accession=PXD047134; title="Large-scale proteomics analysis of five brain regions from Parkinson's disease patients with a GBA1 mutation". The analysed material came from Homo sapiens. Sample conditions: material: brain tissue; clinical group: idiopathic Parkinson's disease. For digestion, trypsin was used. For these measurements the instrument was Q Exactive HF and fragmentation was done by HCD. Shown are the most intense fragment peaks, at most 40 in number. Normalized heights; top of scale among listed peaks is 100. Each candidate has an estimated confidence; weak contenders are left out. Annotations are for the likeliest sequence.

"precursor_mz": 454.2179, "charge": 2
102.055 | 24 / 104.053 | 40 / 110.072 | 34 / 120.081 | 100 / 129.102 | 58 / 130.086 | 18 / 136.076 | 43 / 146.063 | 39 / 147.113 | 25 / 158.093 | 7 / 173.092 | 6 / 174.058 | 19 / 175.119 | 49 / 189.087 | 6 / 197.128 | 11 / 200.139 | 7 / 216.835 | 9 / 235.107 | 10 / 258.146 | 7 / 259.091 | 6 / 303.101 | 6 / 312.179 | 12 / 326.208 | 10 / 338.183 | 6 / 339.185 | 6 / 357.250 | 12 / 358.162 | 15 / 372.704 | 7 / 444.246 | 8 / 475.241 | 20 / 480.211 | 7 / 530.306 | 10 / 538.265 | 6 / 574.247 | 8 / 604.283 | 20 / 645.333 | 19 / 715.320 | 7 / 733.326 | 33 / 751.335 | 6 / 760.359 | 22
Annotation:
175.12	y1+
530.31	y4+
645.33	y5+
760.36	y6+
158.09	y1-NH3+
235.11	a2+
120.08	immonium F
Proposed sequence: FDDQNLR
Estimated confidence: 99%
Modified residues: none | Chemical formula: C38H58N12O14 | Theoretical neutral mass: 906.4195 Da | Share of listed intensity explained: 29% | Bond coverage: 4 of 6 | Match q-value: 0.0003 | Organism: Homo sapiens | Residues whose order the peaks leave open: Q4-L6